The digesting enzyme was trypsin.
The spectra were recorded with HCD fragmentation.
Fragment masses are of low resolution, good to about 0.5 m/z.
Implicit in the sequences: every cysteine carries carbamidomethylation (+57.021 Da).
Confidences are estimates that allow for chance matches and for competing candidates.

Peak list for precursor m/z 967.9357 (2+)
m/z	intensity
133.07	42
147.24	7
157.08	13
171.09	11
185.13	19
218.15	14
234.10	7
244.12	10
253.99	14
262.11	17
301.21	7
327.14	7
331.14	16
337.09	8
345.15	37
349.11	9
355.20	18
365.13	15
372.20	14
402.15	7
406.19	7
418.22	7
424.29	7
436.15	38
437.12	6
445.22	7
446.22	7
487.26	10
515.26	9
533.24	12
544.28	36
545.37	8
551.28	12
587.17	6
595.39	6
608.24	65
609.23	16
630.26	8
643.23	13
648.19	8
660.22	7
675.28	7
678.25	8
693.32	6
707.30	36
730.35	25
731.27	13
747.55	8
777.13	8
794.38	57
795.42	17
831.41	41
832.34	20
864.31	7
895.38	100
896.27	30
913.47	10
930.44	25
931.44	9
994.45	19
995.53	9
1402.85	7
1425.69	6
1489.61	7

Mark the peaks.
147.24 (y1), 218.15 (y2), 365.13 (y3), 436.15 (y4), 551.28 (y5), 608.24 (y6), 707.30 (y7), 794.38 (y8), 895.38 (y9), 994.45 (y10), 1489.61 (y14), 185.13 (b2), 345.15 (b3), 446.22 (b4), 533.24 (b5), 693.32 (b6), 327.14 (b3-H2O), 515.26 (b5-H2O), 675.28 (b6-H2O), 157.08 (a2), 913.47 (a8), 437.12 (y4 iso1), 609.23 (y6 iso1), 795.42 (y8 iso1), 896.27 (y9 iso1), 995.53 (y10 iso1)

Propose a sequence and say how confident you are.
1) LACTSCTFVTSVGDAM(+15.99)AK (0.99)

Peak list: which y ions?
y1, y2, y3, y4, y5, y6, y7, y8, y9, y10 and y14.

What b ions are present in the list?
b2, b3, b4, b5 and b6.